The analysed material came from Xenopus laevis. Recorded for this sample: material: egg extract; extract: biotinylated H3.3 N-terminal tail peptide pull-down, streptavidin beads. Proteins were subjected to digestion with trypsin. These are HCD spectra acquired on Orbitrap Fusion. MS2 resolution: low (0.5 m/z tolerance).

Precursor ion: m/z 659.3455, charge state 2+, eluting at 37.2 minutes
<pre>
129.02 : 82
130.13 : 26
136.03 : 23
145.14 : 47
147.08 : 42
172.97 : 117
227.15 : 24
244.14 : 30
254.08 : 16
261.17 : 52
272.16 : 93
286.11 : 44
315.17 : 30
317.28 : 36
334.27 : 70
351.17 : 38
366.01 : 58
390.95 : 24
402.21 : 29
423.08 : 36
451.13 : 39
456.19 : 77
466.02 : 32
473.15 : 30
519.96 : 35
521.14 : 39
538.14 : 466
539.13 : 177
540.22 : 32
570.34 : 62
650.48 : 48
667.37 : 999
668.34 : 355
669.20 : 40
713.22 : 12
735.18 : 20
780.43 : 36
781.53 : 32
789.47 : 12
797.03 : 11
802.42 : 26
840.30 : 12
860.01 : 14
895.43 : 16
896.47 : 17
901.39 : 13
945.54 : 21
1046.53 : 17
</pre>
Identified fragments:
m/z 147.08: y1 +K
m/z 317.28: y3 +GL
m/z 473.15: y4 +R
m/z 570.34: y5 +P
m/z 667.37: y6 +P
m/z 334.27: y6^2+
m/z 780.43: y7 +I
m/z 390.95: y7^2+
m/z 172.97: b2 +TA
m/z 272.16: b3 +V
m/z 423.08: b4 +C[Trioxidation]
m/z 538.14: b5 +D
m/z 129.02: y1-H2O
m/z 456.19: y4-NH3
m/z 254.08: b3-H2O
m/z 145.14: a2
m/z 244.14: a3
m/z 539.13: b5 iso1
m/z 668.34: y6 iso1
Best candidate: TAVC[Trioxidation]DIPPRGLK
Confidence in the match: fairly high, 90%
Chemical formula: C55H96N16O19S